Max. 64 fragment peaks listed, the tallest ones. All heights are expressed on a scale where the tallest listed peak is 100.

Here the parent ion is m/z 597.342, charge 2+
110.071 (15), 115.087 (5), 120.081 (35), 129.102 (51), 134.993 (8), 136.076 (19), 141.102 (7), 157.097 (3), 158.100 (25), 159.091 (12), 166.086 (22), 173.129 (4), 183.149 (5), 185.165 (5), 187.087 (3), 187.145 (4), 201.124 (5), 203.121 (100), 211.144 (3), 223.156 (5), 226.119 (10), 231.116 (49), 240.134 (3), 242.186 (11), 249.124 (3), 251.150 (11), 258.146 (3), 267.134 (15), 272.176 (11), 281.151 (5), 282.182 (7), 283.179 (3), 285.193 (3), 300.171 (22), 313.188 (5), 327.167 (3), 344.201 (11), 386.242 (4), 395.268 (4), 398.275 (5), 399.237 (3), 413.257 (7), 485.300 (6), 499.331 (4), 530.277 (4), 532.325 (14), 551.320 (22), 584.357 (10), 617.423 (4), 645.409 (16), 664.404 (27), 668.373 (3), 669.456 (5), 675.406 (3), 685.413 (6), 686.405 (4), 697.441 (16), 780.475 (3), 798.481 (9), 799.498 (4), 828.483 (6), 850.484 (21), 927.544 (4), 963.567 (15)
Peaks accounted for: 120.081 [F immonium], 129.102 [int GV-CO], 157.097 [int GV], 159.091 [W immonium], 166.086 [y1], 173.129 [int VT-CO], 201.124 [int VT], 203.121 [a2], 231.116 [b2], 240.134 [int GVT-H2O], 242.186 [int LK], 249.124 [y2-H2O], 258.146 [int GVT], 267.134 [y2], 272.176 [int LW-CO], 285.193 [int KGV], 300.171 [int LW], 344.201 [b3], 386.242 [int KGVT], 398.275 [int LKGV], 399.237 [int VLW], 413.257 [int LWL], 530.277 [b4], 551.320 [y5], 664.404 [y6], 828.483 [b7], 850.484 [y7], 927.544 [b8], 963.567 [y8]
First choice: MVLWLKGVTF [99%]
Mods: none | Monoisotopic mass: 1192.6678 Da | Explained intensity: 65% | Bonds covered: 7 of 9 | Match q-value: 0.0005 | Protein: Chloride intracellular channel protein 1 (CLIC1, O00299) | Position in protein: 32-41 | Organism: Homo sapiens | Neutral mass: 1192.669 Da

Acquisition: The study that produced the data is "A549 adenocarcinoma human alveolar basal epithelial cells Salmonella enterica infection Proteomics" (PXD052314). Organisms in this study: Escherichia coli and Homo sapiens. A549 cells infected with Salmonella enterica; MAPP proteasome-peptide isolation, proteasome pull-down and whole-cell extract; trypsin digestion for shotgun; label-free LC-MS/MS on Orbitrap Exploris 480. The sample: strain: A549; material: cells. Proteolytic digestion was not part of the sample preparation. Fragment spectra were generated by HCD and measured on Orbitrap Exploris 480.